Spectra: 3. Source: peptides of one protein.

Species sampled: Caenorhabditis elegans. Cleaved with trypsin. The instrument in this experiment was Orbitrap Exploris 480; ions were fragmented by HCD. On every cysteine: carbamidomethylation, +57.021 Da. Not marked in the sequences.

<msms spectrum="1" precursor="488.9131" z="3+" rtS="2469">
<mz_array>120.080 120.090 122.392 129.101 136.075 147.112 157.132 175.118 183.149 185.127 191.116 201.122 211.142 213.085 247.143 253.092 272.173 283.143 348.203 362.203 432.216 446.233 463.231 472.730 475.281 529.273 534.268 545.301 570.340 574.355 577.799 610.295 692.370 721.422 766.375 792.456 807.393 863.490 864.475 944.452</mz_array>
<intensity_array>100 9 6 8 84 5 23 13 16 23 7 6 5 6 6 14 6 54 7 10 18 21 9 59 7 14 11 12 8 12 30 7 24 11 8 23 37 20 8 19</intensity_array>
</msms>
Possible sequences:
- FYPLHDFVSSPR: 99%
Fragment matches: 175.118: y1 +R; 272.173: y2 +P; 446.233: y4 +SS; 545.301: y5 +V; 692.370: y6 +F; 807.393: y7 +D; 944.452: y8 +H; 472.730: y8^2+; 529.273: y9^2+ +L; 577.799: y10^2+ +P; 283.143: a2; 183.149: internal-PL-CO; 211.142: internal-PL; 247.143: internal-FV; 253.092: internal-HD; 348.203: internal-PLH; 463.231: internal-PLHD; 610.295: internal-PLHDF; 120.080: immonium F; 136.075: immonium Y

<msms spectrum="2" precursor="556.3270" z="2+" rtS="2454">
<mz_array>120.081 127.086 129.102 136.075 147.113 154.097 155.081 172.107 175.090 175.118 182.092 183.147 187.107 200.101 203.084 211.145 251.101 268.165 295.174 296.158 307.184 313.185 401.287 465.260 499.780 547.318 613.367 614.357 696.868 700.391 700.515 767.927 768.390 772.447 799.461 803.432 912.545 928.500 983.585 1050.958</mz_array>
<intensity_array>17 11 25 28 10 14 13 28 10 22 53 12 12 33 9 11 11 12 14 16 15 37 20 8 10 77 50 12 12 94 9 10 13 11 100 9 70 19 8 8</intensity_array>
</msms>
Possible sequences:
- QAIVSPDILR: 99%
Fragment matches: 175.118: y1 +R; 401.287: y3 +IL; 613.367: y5 +PD; 307.184: y5^2+; 700.391: y6 +S; 799.461: y7 +V; 912.545: y8 +I; 983.585: y9 +A; 200.101: b2 +QA; 313.185: b3 +I; 182.092: b2-H2O; 295.174: b3-H2O; 296.158: b3-NH3; 172.107: a2; 547.318: parent-H2O^2+; 187.107: internal-VS

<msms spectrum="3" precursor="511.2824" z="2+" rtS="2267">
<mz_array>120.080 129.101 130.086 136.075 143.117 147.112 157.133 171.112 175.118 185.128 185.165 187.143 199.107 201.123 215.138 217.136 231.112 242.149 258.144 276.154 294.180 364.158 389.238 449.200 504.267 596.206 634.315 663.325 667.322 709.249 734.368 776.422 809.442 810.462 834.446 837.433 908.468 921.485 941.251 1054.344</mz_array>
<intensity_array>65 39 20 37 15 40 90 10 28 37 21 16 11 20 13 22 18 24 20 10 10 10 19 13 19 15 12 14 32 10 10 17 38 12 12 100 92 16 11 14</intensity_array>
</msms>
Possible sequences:
- IAGLYDLEK: 99%
Fragment matches: 147.112: y1 +K; 276.154: y2 +E; 389.238: y3 +L; 504.267: y4 +D; 667.322: y5 +Y; 837.433: y7 +GL; 908.468: y8 +A; 185.128: b2 +IA; 242.149: b3 +G; 129.101: y1-H2O; 130.086: y1-NH3; 258.144: y2-H2O; 157.133: a2; 143.117: internal-GL-CO; 171.112: internal-GL; 449.200: internal-GLYD; 136.075: immonium Y

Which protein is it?
SNF-related serine/threonine-protein kinase (CELE_ZK524.4, G5EFV2).

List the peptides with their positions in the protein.
IAGLYDLEK (23-31), FYPLHDFVSSPR (423-434), QAIVSPDILR (758-767).

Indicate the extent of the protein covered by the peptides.
Out of 1016 residues, 31; that is 3%.